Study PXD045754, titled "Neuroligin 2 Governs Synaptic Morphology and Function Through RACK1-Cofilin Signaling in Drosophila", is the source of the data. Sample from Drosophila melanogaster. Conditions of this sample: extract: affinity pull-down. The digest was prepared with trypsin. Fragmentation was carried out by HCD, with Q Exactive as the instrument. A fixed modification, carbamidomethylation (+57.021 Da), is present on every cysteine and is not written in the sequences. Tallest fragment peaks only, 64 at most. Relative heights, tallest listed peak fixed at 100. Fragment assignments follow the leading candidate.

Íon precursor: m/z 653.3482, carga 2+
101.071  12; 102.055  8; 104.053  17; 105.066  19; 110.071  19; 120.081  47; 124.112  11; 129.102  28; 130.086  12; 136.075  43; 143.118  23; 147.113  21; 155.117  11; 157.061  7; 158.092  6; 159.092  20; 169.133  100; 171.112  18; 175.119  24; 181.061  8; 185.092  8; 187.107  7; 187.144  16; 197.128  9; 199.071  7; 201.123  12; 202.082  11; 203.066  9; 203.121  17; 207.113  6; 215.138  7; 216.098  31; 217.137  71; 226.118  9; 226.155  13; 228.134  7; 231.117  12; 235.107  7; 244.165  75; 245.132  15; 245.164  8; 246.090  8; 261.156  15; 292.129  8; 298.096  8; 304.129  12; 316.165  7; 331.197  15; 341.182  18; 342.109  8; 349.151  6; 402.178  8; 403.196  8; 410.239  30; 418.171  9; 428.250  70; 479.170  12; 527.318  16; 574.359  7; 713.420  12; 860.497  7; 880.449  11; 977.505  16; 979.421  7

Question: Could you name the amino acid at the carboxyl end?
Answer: Lysine, i.e. K.

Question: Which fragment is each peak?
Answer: 244.165 (y2), 217.137 (a2), 428.250 (y4), 120.081 (F immonium), 410.239 (y4-18), 129.102 (y1-18), 147.113 (y1), 104.053 (M immonium), 527.318 (y5), 331.197 (y3), 245.132 (b2), 226.155 (y2-18), 130.086 (y1-17), 713.420 (y7), 349.151 (internal NSF)

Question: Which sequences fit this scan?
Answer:
1. IMNSFSVVPSPK [99%]